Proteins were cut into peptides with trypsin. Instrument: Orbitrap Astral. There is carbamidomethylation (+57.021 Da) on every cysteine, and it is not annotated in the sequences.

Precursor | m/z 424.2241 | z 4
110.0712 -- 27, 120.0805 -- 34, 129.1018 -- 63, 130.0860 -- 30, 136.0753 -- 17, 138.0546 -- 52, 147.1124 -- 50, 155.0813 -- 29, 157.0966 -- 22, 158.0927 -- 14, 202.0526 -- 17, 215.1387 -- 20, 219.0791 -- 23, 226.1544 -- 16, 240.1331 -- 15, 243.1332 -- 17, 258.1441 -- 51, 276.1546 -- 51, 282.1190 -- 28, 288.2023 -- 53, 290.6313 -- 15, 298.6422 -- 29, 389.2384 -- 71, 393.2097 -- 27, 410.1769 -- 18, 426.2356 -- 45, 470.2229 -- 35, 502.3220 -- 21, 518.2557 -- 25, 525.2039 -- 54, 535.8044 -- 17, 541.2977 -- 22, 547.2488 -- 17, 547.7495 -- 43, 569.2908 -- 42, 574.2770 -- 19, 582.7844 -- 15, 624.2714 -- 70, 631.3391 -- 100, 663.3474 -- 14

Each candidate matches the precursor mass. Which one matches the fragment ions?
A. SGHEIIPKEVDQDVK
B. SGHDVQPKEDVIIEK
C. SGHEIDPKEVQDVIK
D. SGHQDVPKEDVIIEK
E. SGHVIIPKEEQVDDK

Candidate D, SGHQDVPKEDVIIEK. The number of matched b and y ions is 2 for A, 8 for B, 2 for C, 10 for D and 2 for E.

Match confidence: very high, 99%
Annotation: {"110.0712": "immonium H", "129.1018": "y1-H2O", "130.0860": "y1-NH3", "147.1124": "y1", "258.1441": "y2-H2O", "276.1546": "y2", "282.1190": "b3", "389.2384": "y3", "410.1769": "b4", "470.2229": "int. PKED", "502.3220": "y4", "525.2039": "b5", "535.8044": "y9++", "547.2488": "b10++", "569.2908": "int. PKEDV", "624.2714": "b6"}